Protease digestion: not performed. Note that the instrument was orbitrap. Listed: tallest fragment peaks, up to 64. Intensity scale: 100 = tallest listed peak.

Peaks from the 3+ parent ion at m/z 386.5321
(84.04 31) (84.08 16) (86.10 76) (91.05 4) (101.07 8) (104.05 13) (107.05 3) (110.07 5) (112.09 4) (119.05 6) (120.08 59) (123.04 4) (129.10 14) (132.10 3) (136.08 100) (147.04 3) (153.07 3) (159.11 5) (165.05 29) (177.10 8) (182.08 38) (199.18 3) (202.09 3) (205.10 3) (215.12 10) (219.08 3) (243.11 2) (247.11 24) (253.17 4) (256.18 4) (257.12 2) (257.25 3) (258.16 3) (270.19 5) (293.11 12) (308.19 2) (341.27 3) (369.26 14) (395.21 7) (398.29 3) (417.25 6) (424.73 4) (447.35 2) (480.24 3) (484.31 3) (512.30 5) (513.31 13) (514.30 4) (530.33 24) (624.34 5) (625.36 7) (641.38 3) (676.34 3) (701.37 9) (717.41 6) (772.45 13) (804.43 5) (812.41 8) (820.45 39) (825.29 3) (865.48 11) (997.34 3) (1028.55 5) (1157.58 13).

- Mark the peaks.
  84.08: K-NH3 immonium, 86.10: L/I immonium, 101.07: Q immonium, 104.05: M immonium, 112.09: R-NH3 immonium, 120.08: F immonium, 136.08: Y immonium, 177.10: int GF-CO, 182.08: y1, 205.10: int GF, 253.17: b2-NH3, 270.19: b2, 293.11: y2-NH3, 398.29: b3, 424.73: b7(2+), 480.24: b8-NH3(2+), 513.31: b4, 701.37: b6, 1157.58: precursor

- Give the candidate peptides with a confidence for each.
  1. RLKDMGFQY (99%)